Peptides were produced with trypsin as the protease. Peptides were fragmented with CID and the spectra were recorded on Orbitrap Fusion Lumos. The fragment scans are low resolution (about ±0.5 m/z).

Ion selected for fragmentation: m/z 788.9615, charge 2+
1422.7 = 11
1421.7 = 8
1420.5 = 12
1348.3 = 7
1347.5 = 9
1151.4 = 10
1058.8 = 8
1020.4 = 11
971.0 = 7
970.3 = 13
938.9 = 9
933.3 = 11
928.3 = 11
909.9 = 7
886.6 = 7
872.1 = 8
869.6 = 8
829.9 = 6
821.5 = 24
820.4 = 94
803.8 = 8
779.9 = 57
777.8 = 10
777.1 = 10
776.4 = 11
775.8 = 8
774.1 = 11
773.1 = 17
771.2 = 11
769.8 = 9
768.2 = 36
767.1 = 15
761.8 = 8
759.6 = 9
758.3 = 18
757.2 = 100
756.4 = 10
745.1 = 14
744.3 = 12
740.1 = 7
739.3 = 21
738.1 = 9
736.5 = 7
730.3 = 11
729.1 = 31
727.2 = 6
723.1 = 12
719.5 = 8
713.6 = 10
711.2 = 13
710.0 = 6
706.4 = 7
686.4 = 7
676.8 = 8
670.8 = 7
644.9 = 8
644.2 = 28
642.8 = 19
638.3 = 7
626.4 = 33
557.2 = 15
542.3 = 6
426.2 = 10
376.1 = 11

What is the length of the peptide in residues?
Residues: 10.

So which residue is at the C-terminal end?
Lysine, K.

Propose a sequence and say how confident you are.
(tmt)-PVMSLPPSYK(tmt)
Confidence: firm

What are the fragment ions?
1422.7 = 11 [?]
1421.7 = 8 [?]
1420.5 = 12 [?]
1348.3 = 7 [?]
1347.5 = 9 [?]
1151.4 = 10 [y8]
1058.8 = 8 [?]
1020.4 = 11 [y7]
971.0 = 7 [?]
970.3 = 13 [?]
938.9 = 9 [?]
933.3 = 11 [y6 or b7-H2O]
928.3 = 11 [?]
909.9 = 7 [?]
886.6 = 7 [?]
872.1 = 8 [?]
869.6 = 8 [?]
829.9 = 6 [?]
821.5 = 24 [y5 iso1]
820.4 = 94 [y5]
803.8 = 8 [?]
779.9 = 57 [precursor-H2O++]
777.8 = 10 [?]
777.1 = 10 [?]
776.4 = 11 [?]
775.8 = 8 [?]
774.1 = 11 [?]
773.1 = 17 [?]
771.2 = 11 [?]
769.8 = 9 [?]
768.2 = 36 [?]
767.1 = 15 [?]
761.8 = 8 [?]
759.6 = 9 [?]
758.3 = 18 [b5 iso1]
757.2 = 100 [b5]
756.4 = 10 [?]
745.1 = 14 [?]
744.3 = 12 [?]
740.1 = 7 [b5-H2O iso1]
739.3 = 21 [b5-H2O]
738.1 = 9 [?]
736.5 = 7 [?]
730.3 = 11 [?]
729.1 = 31 [?]
727.2 = 6 [?]
723.1 = 12 [y4]
719.5 = 8 [?]
713.6 = 10 [?]
711.2 = 13 [?]
710.0 = 6 [?]
706.4 = 7 [?]
686.4 = 7 [?]
676.8 = 8 [?]
670.8 = 7 [?]
644.9 = 8 [?]
644.2 = 28 [b4]
642.8 = 19 [?]
638.3 = 7 [?]
626.4 = 33 [?]
557.2 = 15 [b3]
542.3 = 6 [?]
426.2 = 10 [b2]
376.1 = 11 [y1]

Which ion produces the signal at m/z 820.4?
That peak, m/z 820.4, is y5: the last 5 residues (PPSYK), charge 1+.

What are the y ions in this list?
y1, y4, y5, y7 and y8.

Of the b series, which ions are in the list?
b2, b3, b4 and b5.